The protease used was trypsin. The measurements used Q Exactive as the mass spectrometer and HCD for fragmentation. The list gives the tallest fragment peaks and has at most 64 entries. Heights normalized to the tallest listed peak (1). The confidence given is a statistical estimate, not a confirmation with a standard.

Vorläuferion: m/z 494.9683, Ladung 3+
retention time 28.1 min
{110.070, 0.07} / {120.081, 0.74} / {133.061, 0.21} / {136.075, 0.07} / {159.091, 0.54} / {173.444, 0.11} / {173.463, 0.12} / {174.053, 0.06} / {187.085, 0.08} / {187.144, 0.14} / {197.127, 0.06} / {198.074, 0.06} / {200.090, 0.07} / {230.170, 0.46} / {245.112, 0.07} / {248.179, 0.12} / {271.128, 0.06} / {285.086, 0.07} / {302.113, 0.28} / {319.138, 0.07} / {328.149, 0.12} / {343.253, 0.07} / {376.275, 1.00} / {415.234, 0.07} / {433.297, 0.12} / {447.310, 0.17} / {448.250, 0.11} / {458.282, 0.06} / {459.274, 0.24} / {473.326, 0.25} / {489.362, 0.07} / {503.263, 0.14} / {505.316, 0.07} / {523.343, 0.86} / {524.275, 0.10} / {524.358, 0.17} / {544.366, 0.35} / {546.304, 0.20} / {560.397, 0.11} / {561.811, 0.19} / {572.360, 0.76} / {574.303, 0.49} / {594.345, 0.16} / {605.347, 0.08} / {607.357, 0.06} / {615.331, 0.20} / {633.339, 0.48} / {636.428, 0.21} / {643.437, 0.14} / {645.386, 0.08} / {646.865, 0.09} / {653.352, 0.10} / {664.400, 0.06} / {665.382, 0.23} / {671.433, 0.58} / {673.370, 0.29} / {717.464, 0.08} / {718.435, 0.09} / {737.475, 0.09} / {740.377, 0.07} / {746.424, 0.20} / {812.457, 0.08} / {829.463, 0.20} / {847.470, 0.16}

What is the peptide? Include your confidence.
[TMT6plex]-TGGTSLTLFK[TMT6plex] 99%

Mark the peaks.
120.08 -> immonium F, 230.17 -> tag ion, 376.28 -> y1, 523.34 -> y2, 546.30 -> b4, 605.35 -> a5, 615.33 -> b5-H2O, 633.34 -> b5, 636.43 -> y3, 737.48 -> y4, 746.42 -> b6, 829.46 -> b7-H2O, 847.47 -> b7

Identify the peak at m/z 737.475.
The m/z 737.475 peak is y4, meaning the last 4 residues (TLFK), charge 1+.